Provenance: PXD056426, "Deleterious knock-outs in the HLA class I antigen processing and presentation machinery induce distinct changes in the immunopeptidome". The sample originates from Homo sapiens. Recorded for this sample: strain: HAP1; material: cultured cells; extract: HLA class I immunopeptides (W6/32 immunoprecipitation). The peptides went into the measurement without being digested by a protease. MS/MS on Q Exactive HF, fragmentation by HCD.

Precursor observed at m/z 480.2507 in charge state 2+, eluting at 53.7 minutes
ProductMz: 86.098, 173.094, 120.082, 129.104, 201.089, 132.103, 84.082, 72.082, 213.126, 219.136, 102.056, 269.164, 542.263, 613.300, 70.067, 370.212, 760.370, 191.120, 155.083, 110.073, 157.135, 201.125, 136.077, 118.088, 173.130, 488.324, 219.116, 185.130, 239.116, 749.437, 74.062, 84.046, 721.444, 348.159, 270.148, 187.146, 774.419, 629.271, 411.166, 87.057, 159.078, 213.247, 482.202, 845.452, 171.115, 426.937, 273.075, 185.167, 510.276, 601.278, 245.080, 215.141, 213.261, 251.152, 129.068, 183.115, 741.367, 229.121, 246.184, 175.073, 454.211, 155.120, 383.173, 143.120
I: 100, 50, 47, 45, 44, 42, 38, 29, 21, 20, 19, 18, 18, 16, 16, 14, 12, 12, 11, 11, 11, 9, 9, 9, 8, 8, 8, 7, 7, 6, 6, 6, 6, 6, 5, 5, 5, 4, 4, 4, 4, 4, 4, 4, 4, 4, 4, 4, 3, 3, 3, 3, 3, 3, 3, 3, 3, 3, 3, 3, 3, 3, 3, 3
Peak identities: K-NH3 immonium 84.08, L/I immonium 86.10, F immonium 120.08, y(1) 132.10, Y immonium 136.08, b(2)-NH3 183.12, y(2)-H2O 201.13, y(2) 219.14, b(4) 510.28, y(6) 613.30, b(7) 741.37, y(7) 760.37
Possible peptides:
  KAFYSGSSL (near certain, 98%)
Modified residues: none | Calculated monoisotopic mass: 958.4760 Da | Error: +11.3 ppm | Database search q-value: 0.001 | Source protein: Zinc finger protein 345 (ZNF345, Q14585) | Location: 433-441 | Precursor neutral mass: 958.487 Da | Order not shown by the fragments: K1-A2, S5-S7